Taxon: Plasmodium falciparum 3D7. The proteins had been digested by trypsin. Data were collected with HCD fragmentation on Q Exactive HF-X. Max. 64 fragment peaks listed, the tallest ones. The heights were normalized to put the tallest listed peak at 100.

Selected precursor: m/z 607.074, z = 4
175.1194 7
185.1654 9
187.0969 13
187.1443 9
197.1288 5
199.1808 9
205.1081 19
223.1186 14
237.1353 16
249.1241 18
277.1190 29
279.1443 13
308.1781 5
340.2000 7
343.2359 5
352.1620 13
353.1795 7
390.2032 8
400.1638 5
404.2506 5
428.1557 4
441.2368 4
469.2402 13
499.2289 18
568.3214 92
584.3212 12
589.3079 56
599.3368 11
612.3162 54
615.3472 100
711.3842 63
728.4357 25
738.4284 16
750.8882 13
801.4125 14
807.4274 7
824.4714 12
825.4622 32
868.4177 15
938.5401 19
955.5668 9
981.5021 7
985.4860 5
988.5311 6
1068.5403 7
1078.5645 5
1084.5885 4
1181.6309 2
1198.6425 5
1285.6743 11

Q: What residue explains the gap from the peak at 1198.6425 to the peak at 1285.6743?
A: The spacing of 87.0318 matches serine (S), whose residue mass is 87.0320.

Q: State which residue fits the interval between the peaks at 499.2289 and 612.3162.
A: With a residue mass of 113.0841, leucine or isoleucine (L/I) matches the gap of 113.0873.

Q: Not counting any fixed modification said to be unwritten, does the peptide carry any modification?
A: Modifications to report: none.

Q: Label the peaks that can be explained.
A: 404.2506 (y(3)); 615.3472 (y(5)); 308.1781 (y(5)^2); 728.4357 (y(6)); 955.5668 (y(8)); 1084.5885 (y(9)); 1198.6425 (y(10)); 1285.6743 (y(11)); 750.8882 (y(13)^2); 801.4125 (y(14)^2); 237.1353 (b(2)); 352.1620 (b(3)); 499.2289 (b(4)); 612.3162 (b(5)); 711.3842 (b(6)); 824.4714 (b(7)); 938.5401 (y(8)-17); 1181.6309 (y(10)-17); 584.3212 (a(5)); 340.2000 (internal PNK); 400.1638 (internal HDF); 469.2402 (internal PNKE)

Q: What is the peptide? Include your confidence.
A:
* VHDFLVLTSQSNENLLPNKEK, 99%
Another precursor seems to contribute: FELSGIPPAQR/2 at m/z 607.83, with 175.1194 (y(1)); 277.1190 (b(2)); 390.2032 (b(3)); 568.3214 (y(5)); 738.4284 (y(7)); 825.4622 (y(8))